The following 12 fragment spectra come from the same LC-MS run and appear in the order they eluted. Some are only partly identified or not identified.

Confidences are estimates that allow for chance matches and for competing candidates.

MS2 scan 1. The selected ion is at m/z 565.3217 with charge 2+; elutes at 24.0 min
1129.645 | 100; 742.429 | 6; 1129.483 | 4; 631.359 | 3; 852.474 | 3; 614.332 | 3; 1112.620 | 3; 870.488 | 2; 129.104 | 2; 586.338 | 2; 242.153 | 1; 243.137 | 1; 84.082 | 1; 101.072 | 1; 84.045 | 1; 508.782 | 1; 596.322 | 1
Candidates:
#1 QLSREKQQL (confidence 0.90)
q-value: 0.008 | Source protein: Myomegalin (PDE4DIP, Q5VU43)
What each peak is: 84.045: immonium E-H2O, 84.082: immonium K-NH3, 101.072: a1+, 242.153: b2+, 243.137: y2-NH3+, 596.322: b5-H2O+, 614.332: b5+, 742.429: b6+, 852.474: b7-H2O+, 870.488: b7+

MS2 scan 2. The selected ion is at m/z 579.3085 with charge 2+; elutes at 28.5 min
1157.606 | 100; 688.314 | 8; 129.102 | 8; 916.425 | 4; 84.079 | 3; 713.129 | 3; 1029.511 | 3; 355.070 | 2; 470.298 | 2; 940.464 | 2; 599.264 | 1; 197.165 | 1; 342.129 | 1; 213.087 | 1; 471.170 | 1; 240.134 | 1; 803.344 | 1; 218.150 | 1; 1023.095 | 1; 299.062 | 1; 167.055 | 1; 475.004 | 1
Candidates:
#1 KIIDPDEEKA (confidence 0.90)
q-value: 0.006 | Source protein: RING-type E3 ubiquitin-protein ligase PPIL2 (PPIL2, Q13356)
What each peak is: 218.150: y2+, 470.298: b4+, 688.314: y6+, 803.344: y7+, 916.425: y8+, 940.464: b8+, 1029.511: y9+, 1157.606: parent+

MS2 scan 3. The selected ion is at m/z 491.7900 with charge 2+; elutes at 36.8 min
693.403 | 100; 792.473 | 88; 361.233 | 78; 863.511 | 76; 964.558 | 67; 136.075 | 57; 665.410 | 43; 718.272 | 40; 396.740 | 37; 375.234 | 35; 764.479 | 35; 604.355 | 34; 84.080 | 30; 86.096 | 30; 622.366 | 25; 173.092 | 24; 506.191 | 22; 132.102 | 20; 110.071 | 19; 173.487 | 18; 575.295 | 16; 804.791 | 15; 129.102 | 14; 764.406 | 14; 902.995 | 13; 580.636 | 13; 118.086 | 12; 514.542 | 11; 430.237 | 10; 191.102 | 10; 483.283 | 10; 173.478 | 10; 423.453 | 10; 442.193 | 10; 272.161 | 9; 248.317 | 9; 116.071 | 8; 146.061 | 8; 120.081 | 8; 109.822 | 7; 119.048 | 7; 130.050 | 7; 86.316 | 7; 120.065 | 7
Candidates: not identified

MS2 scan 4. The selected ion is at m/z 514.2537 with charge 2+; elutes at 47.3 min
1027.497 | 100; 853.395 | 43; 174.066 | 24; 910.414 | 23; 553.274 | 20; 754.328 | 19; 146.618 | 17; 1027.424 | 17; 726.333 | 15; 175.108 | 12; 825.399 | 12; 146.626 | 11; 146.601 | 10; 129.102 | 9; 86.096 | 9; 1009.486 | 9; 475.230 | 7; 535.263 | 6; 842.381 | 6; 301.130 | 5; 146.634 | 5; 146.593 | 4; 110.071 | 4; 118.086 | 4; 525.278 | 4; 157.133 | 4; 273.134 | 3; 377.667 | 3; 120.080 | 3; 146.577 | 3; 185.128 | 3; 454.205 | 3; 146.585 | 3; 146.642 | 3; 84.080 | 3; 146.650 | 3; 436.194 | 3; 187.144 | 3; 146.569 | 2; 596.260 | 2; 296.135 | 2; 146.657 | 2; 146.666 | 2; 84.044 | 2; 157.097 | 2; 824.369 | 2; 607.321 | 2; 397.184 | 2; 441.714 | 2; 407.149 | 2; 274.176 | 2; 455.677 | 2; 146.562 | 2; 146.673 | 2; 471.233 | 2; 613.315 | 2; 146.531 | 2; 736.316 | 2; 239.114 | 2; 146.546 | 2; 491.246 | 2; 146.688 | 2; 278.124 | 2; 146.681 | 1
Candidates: unassigned

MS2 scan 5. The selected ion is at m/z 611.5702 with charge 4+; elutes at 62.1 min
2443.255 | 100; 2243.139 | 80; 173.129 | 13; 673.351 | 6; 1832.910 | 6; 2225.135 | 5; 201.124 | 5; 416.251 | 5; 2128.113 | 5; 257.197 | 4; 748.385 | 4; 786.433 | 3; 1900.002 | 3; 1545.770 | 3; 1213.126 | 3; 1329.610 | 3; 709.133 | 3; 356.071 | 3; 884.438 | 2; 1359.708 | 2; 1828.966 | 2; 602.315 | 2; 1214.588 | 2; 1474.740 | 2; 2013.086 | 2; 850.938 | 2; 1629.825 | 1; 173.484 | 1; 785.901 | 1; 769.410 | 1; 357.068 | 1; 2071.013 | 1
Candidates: none found

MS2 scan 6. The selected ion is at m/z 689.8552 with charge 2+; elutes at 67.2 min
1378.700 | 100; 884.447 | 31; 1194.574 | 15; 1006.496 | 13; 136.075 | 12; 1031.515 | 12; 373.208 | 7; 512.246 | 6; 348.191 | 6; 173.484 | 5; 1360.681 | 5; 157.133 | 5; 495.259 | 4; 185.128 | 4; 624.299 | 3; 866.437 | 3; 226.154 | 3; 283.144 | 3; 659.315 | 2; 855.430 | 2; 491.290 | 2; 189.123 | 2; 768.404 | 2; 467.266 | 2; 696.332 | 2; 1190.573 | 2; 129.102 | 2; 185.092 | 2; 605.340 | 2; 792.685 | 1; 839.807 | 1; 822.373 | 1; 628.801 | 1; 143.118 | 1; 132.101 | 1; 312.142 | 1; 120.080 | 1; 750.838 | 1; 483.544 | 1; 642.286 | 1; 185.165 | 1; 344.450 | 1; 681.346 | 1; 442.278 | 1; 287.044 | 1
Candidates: no confident match

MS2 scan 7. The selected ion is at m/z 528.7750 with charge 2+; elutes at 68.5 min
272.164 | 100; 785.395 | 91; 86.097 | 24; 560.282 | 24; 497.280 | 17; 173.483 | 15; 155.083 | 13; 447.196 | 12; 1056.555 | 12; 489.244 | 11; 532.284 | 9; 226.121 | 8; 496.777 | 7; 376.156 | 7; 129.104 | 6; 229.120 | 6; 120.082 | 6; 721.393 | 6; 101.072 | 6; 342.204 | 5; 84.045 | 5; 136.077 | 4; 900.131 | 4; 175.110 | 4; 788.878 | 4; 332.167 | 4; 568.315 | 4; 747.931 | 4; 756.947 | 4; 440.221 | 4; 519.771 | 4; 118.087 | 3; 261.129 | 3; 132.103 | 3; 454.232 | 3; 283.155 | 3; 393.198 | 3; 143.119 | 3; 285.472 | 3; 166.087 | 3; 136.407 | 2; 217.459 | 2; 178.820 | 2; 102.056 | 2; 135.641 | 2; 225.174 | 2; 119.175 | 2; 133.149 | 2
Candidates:
#1 IDLM[Oxidation]APQPGV (confidence 0.98)
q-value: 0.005 | Source protein: Mitochondrial import receptor subunit TOM6 homolog (TOMM6, Q96B49)
What each peak is: 84.045: immonium Q-NH3, 86.097: immonium L/I, 101.072: immonium Q, 118.087: y1+, 155.083: internal PG, 175.110: y2+, 226.121: internal PQ, 229.120: b2+, 261.129: internal LM[Oxidation], 272.164: y3+, 332.167: internal LM[Oxidation]A, 342.204: b3+, 376.156: internal DLM[Oxidation], 447.196: internal DLM[Oxidation]A, 489.244: b4+, 496.777: parent-CH4SO++, 497.280: y5+, 519.771: parent-H2O++, 532.284: a5+, 560.282: b5+, 568.315: y6+, 721.393: b7-CH4SO+, 785.395: b7+, 1056.555: parent+

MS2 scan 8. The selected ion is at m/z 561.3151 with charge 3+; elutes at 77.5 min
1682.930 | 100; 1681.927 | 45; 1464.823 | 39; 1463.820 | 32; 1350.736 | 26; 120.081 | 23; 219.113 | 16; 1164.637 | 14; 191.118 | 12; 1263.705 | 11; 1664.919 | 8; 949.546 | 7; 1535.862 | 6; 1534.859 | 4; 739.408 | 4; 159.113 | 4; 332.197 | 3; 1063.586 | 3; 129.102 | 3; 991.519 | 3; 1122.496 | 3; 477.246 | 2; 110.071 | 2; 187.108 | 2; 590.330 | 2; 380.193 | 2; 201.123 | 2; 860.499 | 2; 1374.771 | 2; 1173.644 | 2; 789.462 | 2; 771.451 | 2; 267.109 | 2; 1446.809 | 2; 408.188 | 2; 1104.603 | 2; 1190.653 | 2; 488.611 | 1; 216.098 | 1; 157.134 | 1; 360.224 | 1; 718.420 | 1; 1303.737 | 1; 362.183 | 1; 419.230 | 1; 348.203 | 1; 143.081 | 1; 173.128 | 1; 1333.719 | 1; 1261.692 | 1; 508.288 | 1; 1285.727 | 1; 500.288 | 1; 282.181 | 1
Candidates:
#1 FALSVTNPLHELKAAA (confidence 0.99)
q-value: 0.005 | Source protein: Zinc transporter ZIP6 (SLC39A6, Q13433)
What each peak is: 110.071: immonium H, 120.081: immonium F, 143.081: y2-H2O+, 191.118: a2+, 219.113: b2+, 332.197: b3+, 348.203: internal PLH, 360.224: y4+, 362.183: internal LHE-H2O, 380.193: internal LHE, 419.230: b4+, 477.246: internal PLHE, 488.611: y14+++, 500.288: b5-H2O+, 508.288: internal HELK, 590.330: internal PLHEL, 718.420: internal PLHELK, 739.408: y7+, 949.546: y9+, 1063.586: y10+, 1164.637: y11+, 1263.705: y12+, 1333.719: y13-NH3+, 1350.736: y13+, 1463.820: y14+, 1464.823: y14+ M+1, 1534.859: y15+, 1535.862: y15+ M+1, 1681.927: parent+

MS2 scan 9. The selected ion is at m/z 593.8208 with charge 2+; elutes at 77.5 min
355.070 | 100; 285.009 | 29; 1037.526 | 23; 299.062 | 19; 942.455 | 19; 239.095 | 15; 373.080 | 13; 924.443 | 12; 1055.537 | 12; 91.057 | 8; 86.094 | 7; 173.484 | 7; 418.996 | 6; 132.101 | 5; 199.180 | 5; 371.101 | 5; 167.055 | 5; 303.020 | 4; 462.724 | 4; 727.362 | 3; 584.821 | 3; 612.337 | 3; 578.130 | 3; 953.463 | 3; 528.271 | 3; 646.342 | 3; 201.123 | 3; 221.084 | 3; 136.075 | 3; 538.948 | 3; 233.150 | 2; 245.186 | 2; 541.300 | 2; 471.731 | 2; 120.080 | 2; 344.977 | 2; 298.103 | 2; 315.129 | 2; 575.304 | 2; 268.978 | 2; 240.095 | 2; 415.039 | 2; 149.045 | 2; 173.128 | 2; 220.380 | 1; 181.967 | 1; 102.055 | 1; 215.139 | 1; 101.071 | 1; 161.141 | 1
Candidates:
#1 LLQGEADQSLL (confidence 0.90)
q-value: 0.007 | Source protein: DNA-dependent protein kinase catalytic subunit (PRKDC, P78527)
What each peak is: 101.071: immonium Q, 102.055: immonium E, 132.101: y1+, 199.180: a2+, 245.186: y2+, 315.129: internal QGE, 541.300: b5+, 575.304: y5+, 612.337: b6+, 646.342: y6+, 727.362: b7+, 924.443: b9-H2O+, 942.455: b9+, 1037.526: b10-H2O+, 1055.537: b10+

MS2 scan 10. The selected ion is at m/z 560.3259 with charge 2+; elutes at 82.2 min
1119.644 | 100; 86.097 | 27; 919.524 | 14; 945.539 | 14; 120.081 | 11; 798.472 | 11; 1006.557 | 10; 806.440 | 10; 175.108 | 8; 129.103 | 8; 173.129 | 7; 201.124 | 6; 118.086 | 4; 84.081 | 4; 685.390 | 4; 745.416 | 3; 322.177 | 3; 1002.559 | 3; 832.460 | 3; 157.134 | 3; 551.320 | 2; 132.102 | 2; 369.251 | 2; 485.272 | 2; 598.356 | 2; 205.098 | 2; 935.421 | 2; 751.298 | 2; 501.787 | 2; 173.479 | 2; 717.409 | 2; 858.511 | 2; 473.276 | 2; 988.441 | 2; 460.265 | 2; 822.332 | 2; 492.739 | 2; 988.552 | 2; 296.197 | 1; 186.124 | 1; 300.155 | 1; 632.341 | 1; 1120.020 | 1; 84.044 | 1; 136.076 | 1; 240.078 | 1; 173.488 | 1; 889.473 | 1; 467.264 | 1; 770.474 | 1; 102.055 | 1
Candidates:
#1 ISLGKDALFGV (confidence 0.98)
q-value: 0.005 | Source protein: Teneurin-2 (TENM2, Q9NT68)
What each peak is: 84.081: immonium K-NH3, 86.097: immonium L/I, 118.086: y1+, 120.081: immonium F, 173.129: a2+, 175.108: y2+, 186.124: internal GK, 201.124: b2+, 205.098: internal FG, 296.197: b3-H2O+, 300.155: internal DAL, 322.177: y3+, 460.265: y9++, 473.276: b9++, 501.787: b10++, 551.320: parent-H2O++, 685.390: b7+, 770.474: a8+, 798.472: b8+, 806.440: y8+, 919.524: y9+, 945.539: b9+, 988.552: y10-H2O+, 1002.559: b10+, 1006.557: y10+, 1119.644: parent+

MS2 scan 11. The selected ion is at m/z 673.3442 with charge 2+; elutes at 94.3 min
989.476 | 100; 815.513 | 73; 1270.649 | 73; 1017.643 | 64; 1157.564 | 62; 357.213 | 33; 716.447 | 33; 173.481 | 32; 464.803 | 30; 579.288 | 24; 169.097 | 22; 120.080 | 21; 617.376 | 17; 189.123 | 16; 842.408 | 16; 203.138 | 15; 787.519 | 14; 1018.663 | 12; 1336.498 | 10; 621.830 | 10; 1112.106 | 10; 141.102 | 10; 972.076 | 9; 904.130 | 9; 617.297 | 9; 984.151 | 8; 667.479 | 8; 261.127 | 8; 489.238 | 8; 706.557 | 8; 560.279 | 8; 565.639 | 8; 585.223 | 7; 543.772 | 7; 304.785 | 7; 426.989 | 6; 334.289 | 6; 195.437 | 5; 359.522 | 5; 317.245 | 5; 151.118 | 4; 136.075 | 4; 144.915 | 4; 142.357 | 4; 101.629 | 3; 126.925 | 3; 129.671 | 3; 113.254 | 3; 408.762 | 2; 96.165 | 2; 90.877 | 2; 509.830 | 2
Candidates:
#1 M[Oxidation]LLDAGPQFPAIG (confidence 0.95)
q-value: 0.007 | Source protein: Zinc finger protein ZIC 2 (ZIC2, O95409)
What each peak is: 120.080: immonium F, 141.102: internal PA-CO, 169.097: internal PA, 189.123: y2+, 261.127: b2+, 357.213: y4+, 489.238: b4+, 560.279: b5+, 617.297: b6+, 842.408: b8+, 989.476: b9+, 1157.564: b11+, 1270.649: b12+

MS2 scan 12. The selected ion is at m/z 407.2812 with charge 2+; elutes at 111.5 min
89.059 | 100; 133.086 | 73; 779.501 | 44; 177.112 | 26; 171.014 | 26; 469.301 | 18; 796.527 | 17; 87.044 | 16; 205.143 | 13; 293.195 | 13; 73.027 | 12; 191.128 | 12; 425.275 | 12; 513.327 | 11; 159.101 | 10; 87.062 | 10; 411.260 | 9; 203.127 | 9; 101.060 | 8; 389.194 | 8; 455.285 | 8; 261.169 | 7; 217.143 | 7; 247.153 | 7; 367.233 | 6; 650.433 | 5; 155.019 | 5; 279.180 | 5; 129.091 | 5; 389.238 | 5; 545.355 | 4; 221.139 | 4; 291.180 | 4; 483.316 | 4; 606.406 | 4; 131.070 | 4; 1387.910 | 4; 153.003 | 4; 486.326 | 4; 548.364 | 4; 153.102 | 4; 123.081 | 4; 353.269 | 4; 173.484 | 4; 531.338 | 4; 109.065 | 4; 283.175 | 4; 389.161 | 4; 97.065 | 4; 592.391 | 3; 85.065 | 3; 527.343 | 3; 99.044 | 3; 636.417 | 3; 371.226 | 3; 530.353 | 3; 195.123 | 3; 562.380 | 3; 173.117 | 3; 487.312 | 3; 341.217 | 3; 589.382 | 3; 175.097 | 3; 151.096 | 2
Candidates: no confident match

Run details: The material is from Homo sapiens. A protease was not used on the sample before the peptides were measured. Measurements were performed with Orbitrap Fusion as the instrument.